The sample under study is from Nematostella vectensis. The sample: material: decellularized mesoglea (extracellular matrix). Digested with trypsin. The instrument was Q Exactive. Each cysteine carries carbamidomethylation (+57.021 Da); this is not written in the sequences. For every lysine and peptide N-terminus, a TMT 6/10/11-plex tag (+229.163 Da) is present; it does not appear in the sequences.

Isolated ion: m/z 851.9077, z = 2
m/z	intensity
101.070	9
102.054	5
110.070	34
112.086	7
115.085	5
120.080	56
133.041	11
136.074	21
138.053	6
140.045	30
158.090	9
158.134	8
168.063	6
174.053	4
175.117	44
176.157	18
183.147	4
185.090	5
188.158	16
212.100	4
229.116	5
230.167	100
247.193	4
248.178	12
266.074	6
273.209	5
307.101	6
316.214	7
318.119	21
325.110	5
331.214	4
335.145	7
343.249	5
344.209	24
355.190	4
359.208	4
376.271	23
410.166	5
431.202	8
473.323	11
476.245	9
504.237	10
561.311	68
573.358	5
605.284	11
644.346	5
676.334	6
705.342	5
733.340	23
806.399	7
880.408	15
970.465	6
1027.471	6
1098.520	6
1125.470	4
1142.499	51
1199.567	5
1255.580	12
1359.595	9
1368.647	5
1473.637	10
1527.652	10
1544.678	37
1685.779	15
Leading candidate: NCTQFFDLLCR
Probability correct: 0.99
Formula: C71[13C]4H116N19[15N]O21S2 | Calculated monoisotopic mass: 1701.8170 Da | Cleavages seen: 10 of 10 | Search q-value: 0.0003 | From protein: Ubiquitinyl hydrolase 1 (NEMVEDRAFT_v1g163339, A7RVY4) | Location: 1381-1391 | Species: Nematostella vectensis | Order not fixed by the main ion series: none
Annotated peaks:
101.070	9	imm(Q)
102.054	5	?
110.070	34	?
112.086	7	imm(R-17)
115.085	5	?
120.080	56	imm(F)
133.041	11	imm(C(cam))
136.074	21	?
138.053	6	?
140.045	30	?
158.090	9	y1-17
158.134	8	?
168.063	6	?
174.053	4	?
175.117	44	y1
176.157	18	?
183.147	4	?
185.090	5	?
188.158	16	?
212.100	4	?
229.116	5	internal DL
230.167	100	cleaved tag
247.193	4	?
248.178	12	?
266.074	6	?
273.209	5	?
307.101	6	?
316.214	7	a1
318.119	21	y2-17
325.110	5	?
331.214	4	?
335.145	7	y2
343.249	5	?
344.209	24	b1
355.190	4	?
359.208	4	?
376.271	23	?
410.166	5	internal FFD
431.202	8	y3-17
473.323	11	?
476.245	9	a2
504.237	10	b2
561.311	68	y4
573.358	5	?
605.284	11	b3
644.346	5	?
676.334	6	y5
705.342	5	a4
733.340	23	b4
806.399	7	?
880.408	15	b5
970.465	6	y7
1027.471	6	b6
1098.520	6	y8
1125.470	4	b7-17
1142.499	51	b7
1199.567	5	y9
1255.580	12	b8
1359.595	9	y10
1368.647	5	?
1473.637	10	?
1527.652	10	?
1544.678	37	?
1685.779	15	?